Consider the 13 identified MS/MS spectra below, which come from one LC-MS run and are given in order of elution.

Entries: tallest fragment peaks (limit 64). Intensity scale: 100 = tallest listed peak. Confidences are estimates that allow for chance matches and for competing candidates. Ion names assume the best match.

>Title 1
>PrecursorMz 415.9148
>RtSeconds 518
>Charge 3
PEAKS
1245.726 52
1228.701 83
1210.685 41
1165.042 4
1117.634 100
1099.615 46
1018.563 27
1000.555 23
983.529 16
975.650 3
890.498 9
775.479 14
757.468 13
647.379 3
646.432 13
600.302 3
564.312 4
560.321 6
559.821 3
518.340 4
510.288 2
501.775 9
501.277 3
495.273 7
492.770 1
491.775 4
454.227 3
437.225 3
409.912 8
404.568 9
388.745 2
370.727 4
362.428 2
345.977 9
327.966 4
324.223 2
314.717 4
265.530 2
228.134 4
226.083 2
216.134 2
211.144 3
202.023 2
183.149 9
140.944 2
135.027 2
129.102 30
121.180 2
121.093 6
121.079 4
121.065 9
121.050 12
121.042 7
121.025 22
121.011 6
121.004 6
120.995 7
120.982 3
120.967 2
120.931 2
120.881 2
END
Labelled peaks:
518.34: y4
646.43: y5
775.48: y6
890.50: y7
1018.56: y8
1117.63: y9
600.30: b5
1099.62: b9
129.10: y1-H2O
216.13: y2-H2O
314.72: y5-H2O²⁺
757.47: y6-H2O
1000.56: y8-H2O
501.28: y8-NH3²⁺
211.14: b2-NH3
454.23: b4-NH3
409.91: prec-H2O³⁺
1245.73: prec
228.13: internal VQ
Leading candidate: KVQDEKRKSK
Reliability: very high, 99%
Theoretical neutral mass: 1244.7201 Da

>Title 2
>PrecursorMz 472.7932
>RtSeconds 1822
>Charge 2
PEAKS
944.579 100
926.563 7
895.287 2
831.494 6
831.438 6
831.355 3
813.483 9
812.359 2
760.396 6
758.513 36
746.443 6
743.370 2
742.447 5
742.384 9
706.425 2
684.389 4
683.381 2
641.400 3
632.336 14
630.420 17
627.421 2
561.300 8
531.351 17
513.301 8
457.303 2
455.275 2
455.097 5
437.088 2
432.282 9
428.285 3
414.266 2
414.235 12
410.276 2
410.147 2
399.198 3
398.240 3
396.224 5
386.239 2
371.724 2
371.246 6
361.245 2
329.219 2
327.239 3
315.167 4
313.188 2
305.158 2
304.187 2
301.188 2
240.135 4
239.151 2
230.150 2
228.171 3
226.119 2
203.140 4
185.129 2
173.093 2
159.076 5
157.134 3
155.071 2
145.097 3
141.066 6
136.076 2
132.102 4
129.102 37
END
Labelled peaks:
132.10: y1
203.14: y2
304.19: y3
432.28: y4
531.35: y5
630.42: y6
758.51: y7
315.17: b3
414.24: b4
513.30: b5
641.40: b6
742.45: b7
371.72: b7²⁺
813.48: b8
185.13: y2-H2O
371.25: y7-NH3²⁺
396.22: b4-H2O
398.24: b8-H2O²⁺
159.08: a2
386.24: a4
944.58: prec
301.19: internal KTA
327.24: internal KVV
329.22: internal VKT
428.29: internal VVKT
Leading candidate: GEKVVKTAL
Reliability: very high, 99%
Theoretical neutral mass: 943.5702 Da

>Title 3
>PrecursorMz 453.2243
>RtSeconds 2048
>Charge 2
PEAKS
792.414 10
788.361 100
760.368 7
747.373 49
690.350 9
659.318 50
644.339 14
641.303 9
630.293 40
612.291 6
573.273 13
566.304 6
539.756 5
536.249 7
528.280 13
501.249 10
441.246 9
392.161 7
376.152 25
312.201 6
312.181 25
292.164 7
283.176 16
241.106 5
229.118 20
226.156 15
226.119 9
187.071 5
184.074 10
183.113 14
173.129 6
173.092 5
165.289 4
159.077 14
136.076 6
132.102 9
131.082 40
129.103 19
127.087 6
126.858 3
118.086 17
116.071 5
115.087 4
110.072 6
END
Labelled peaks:
118.09: y1
690.35: y6
747.37: y7
159.08: b2
441.25: b5
528.28: b6
659.32: b7
788.36: b8
229.12: y2-H2O
641.30: b7-H2O
131.08: a2
760.37: a8
226.12: internal AGP
226.16: internal PK
283.18: internal GPK
573.27: internal PKSME
Leading candidate: SAGPKSMEV
Reliability: very high, 99%
Theoretical neutral mass: 904.4324 Da

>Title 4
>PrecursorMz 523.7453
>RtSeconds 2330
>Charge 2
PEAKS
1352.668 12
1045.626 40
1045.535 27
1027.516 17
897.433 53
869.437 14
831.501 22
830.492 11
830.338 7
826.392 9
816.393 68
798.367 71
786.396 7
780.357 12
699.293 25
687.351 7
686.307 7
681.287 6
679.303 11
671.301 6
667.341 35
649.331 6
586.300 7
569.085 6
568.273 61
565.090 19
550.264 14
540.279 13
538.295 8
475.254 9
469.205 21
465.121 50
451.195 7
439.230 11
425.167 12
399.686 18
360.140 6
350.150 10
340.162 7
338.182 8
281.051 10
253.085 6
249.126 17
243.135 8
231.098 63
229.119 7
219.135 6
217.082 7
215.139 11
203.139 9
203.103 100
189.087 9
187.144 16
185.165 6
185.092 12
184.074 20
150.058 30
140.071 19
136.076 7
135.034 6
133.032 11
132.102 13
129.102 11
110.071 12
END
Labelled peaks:
150.06: y1
249.13: y2
243.14: y4²⁺
586.30: y5
687.35: y6
816.39: y7
231.10: b2
360.14: b3
699.29: b6
350.15: b6²⁺
798.37: b7
399.69: b7²⁺
897.43: b8
681.29: b6-H2O
780.36: b7-H2O
203.10: a2
671.30: a6
869.44: a8
338.18: internal THV
340.16: internal TTH
439.23: internal TTHV
469.21: internal ETTH
110.07: imm H
Leading candidate: TEETTHVVM
Reliability: very high, 99%
Theoretical neutral mass: 1045.4750 Da

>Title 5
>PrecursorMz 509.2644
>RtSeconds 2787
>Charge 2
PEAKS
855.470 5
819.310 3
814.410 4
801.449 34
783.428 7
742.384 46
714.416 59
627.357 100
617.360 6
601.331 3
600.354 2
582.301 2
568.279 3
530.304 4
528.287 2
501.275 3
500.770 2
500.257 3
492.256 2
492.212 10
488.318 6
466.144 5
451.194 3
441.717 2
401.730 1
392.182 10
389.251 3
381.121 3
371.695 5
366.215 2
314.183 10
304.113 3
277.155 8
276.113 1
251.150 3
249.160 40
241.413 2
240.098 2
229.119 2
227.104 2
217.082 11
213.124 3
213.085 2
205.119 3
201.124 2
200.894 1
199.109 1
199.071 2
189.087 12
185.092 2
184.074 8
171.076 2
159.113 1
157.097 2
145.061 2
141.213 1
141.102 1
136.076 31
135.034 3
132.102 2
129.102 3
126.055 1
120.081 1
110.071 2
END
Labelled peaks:
132.10: y1
389.25: y3
488.32: y4
617.36: y5
714.42: y6
801.45: y7
217.08: b2
304.11: b3
783.43: y7-H2O
199.07: b2-H2O
189.09: a2
500.26: prec-H2O²⁺
Leading candidate: SESPEVTRL
Reliability: very high, 99%
Theoretical neutral mass: 1016.5138 Da
Looks chimeric with: YLDPAQRGV, charge 2, m/z 509.77; its peaks: b2 277.16, b3 392.18, y5 530.30, y6 627.36, y7 742.38, y8 855.47

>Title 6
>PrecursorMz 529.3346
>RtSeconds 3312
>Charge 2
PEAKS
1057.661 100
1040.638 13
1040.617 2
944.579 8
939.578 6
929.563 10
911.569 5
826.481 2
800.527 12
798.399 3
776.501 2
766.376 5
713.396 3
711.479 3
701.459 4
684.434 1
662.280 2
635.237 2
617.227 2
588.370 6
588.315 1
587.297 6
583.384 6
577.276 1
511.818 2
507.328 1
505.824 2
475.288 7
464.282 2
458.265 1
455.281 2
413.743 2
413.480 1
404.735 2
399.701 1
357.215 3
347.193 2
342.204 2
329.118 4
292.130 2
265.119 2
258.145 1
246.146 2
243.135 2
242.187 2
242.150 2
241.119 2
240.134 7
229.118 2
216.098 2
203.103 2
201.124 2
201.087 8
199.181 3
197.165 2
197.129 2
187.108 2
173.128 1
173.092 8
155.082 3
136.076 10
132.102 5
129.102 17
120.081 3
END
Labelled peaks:
132.10: y1
246.15: y2
347.19: y3
475.29: y4
588.37: y5
701.46: y6
800.53: y7
929.56: y8
258.15: b2
357.22: b3
583.38: b5
711.48: b6
229.12: y2-NH3
458.27: y4-NH3
684.43: y6-NH3
911.57: y8-H2O
240.13: b2-H2O
241.12: b2-NH3
455.28: b8-NH3²⁺
1057.66: prec
342.20: internal EVL
Leading candidate: KEVLLKTNL
Reliability: very high, 99%
Theoretical neutral mass: 1056.6543 Da

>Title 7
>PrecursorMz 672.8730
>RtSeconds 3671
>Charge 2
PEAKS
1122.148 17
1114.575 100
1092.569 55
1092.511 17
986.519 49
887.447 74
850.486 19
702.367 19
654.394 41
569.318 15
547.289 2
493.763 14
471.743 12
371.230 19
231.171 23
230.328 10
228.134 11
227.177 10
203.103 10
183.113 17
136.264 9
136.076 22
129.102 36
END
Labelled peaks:
231.17: y2
371.23: b3
702.37: b6
887.45: b8
986.52: b9
493.76: b9²⁺
1114.58: b10
203.10: internal TT
228.13: internal QV
Leading candidate: KEITTEGQVQVL
Reliability: high, 90%
Theoretical neutral mass: 1343.7296 Da

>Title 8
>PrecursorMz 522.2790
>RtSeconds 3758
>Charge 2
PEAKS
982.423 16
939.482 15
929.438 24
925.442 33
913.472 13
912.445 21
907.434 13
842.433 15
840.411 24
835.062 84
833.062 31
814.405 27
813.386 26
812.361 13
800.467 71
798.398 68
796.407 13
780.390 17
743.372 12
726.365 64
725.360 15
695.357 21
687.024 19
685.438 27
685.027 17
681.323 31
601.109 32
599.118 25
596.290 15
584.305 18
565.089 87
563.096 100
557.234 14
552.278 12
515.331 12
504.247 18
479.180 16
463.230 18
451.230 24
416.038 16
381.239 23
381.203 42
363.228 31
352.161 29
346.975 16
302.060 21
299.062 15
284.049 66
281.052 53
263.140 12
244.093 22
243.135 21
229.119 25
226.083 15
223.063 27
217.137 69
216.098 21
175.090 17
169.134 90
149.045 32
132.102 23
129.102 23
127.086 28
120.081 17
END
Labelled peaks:
132.10: y1
515.33: y4
685.44: y6
800.47: y7
244.09: b2
813.39: b7
226.08: b2-H2O
216.10: a2
Leading candidate: NEDGLRQVL
Reliability: high, 90%
Theoretical neutral mass: 1042.5407 Da
Looks chimeric with: LMVDHVTEV, charge 2, m/z 521.77; its peaks: y5 584.31, b5 596.29, b6 695.36, b7 796.41, y7 798.40, b8 925.44, y8 929.44

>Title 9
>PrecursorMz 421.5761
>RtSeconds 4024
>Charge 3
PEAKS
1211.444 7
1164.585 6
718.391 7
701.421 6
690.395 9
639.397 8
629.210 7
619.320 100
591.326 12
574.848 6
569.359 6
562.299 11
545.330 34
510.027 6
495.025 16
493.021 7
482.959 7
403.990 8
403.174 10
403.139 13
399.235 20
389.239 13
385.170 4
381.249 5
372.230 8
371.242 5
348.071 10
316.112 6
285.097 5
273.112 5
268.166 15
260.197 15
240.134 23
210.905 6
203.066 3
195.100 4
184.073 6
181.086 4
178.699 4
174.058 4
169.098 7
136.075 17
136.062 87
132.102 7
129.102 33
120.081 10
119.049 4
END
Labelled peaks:
132.10: y1
260.20: y2
389.24: y3
545.33: y5
701.42: y7
399.24: b3
562.30: b4
619.32: b5
718.39: b6
371.24: a3
591.33: a5
690.40: a6
136.08: imm Y
Leading candidate: RELYGVGVEKL
Reliability: very high, 99%
Theoretical neutral mass: 1261.7030 Da

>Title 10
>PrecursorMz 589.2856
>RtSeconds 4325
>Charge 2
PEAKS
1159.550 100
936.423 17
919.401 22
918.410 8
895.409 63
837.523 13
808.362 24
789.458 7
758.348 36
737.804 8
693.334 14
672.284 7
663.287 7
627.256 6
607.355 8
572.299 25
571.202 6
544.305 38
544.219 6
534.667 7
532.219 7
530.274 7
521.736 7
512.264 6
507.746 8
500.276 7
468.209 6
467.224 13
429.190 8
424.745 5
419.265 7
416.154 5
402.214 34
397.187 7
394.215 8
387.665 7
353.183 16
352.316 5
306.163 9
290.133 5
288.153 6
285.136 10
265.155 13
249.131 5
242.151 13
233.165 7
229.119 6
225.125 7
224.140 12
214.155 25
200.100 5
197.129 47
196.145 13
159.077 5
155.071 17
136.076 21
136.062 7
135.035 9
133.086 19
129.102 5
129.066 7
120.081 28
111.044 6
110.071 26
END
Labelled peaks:
265.16: y2
402.21: y3
530.27: y4
693.33: y5
808.36: y6
936.42: y7
242.15: b2
512.26: y4-H2O
918.41: y7-H2O
919.40: y7-NH3
224.14: b2-H2O
225.13: b2-NH3
353.18: b3-NH3
467.22: b4-H2O
468.21: b4-NH3
758.35: b6-H2O
895.41: b7-H2O
521.74: b8-H2O²⁺
214.16: a2
285.14: internal HF
429.19: internal YQH
544.22: internal DYQH
110.07: imm H
120.08: imm F
136.08: imm Y
Leading candidate: QLQDYQHFV
Reliability: very high, 99%
Theoretical neutral mass: 1176.5564 Da

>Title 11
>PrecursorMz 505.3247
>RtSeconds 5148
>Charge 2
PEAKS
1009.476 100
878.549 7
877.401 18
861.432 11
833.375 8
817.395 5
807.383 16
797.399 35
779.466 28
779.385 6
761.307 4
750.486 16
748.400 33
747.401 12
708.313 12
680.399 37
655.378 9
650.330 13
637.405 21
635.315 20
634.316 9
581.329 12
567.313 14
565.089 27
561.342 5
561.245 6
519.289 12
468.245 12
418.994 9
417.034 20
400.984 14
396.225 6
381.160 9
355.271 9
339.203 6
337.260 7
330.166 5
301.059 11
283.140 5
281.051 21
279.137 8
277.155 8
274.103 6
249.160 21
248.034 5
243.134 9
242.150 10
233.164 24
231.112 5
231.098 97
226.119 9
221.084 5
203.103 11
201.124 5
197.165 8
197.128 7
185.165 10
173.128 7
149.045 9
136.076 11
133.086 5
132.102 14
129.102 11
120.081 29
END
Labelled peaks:
132.10: y1
655.38: y6
355.27: b3
637.41: b6
750.49: b7
878.55: b8
242.15: y2-H2O
243.13: y2-NH3
337.26: b3-H2O
Leading candidate: KLIPNAIQI
Reliability: high, 90%
Theoretical neutral mass: 1008.6332 Da

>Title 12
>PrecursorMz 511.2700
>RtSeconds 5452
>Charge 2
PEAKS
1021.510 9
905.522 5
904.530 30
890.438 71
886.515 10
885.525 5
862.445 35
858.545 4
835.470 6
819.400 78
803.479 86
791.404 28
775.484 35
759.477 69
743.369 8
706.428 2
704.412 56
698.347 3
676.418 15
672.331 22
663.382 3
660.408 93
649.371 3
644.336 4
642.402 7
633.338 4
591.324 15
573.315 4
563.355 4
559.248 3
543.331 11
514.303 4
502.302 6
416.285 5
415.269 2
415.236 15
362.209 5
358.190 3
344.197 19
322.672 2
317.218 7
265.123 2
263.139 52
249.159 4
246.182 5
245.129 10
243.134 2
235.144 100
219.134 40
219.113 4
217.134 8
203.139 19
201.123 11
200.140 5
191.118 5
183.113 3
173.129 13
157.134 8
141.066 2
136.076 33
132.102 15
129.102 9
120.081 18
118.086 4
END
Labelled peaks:
132.10: y1
203.14: y2
706.43: y6
835.47: y7
559.25: b5
672.33: b6
819.40: b7
890.44: b8
644.34: a6
791.40: a7
862.45: a8
120.08: imm F
Leading candidate: GEERSLFAL
Reliability: very high, 99%
Theoretical neutral mass: 1020.5240 Da
Looks chimeric with: RLFSSIVTV, charge 2, m/z 511.31; its peaks: y1 118.09, y2 219.13, b5 591.32, b6 704.41, b7 803.48, b8 904.53

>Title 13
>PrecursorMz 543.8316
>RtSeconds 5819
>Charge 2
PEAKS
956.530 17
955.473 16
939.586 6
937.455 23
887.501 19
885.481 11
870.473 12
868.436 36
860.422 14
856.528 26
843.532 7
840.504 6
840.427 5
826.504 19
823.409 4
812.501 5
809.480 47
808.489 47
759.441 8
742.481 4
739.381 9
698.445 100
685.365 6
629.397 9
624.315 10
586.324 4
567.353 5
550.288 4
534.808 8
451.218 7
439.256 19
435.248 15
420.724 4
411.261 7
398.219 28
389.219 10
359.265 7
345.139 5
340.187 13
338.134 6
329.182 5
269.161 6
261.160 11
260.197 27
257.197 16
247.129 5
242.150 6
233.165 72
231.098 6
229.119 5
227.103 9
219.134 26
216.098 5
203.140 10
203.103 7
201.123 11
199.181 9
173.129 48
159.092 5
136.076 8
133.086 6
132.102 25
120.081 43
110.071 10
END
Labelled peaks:
132.10: y1
260.20: y2
359.27: y3
698.45: y6
826.50: y7
939.59: y8
261.16: b2
389.22: b3
808.49: y7-H2O
809.48: y7-NH3
233.17: a2
227.10: internal PE
242.15: internal LQ
340.19: internal PEL
439.26: internal PELV
567.35: internal PELVK
120.08: imm F
Leading candidate: FLQPELVKL
Reliability: very high, 99%
Theoretical neutral mass: 1085.6485 Da
Looks chimeric with: SLQEKLWAI, charge 2, m/z 544.31; its peaks: b2 201.12, y2 203.14, b3 329.18, b5 586.32, y6 759.44, b7 885.48, y7 887.50

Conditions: Origin (species): Homo sapiens. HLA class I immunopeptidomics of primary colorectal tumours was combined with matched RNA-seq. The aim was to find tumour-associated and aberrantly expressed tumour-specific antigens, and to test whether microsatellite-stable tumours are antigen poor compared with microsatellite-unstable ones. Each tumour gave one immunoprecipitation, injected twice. Experimental condition: material: primary tumor tissue (colon); clinical group: colorectal adenocarcinoma; extract: HLA class I peptides (W6/32 immunoprecipitation). Enzyme field: none; sample not digested. The mass spectrometer used for acquisition was Orbitrap Ascend.